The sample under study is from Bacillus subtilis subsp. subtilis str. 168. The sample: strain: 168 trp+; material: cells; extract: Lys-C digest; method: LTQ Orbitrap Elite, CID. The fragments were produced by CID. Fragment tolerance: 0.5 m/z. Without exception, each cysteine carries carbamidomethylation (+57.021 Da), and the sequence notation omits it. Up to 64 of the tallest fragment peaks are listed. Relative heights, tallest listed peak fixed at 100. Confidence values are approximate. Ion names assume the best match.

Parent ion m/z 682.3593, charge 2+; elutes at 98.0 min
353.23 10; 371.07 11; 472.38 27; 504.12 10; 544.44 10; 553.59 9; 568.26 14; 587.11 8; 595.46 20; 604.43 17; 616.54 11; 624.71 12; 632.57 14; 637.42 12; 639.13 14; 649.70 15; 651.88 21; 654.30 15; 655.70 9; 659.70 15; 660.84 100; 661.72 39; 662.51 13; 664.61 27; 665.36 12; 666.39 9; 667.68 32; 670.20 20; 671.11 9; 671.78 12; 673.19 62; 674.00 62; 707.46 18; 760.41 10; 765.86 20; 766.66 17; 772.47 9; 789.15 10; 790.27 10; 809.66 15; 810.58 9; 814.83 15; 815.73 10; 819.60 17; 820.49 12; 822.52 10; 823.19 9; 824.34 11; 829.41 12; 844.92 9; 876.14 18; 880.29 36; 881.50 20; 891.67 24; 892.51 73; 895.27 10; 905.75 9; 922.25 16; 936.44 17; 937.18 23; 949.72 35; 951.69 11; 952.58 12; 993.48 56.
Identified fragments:
mz,ion
353.23,b3-H2O
472.38,b4
667.68,y5
673.19,precursor-H2O++
892.51,y7
993.48,y8
Matches: {"[+43.0058]-ITITPQYVEEK": "likely"}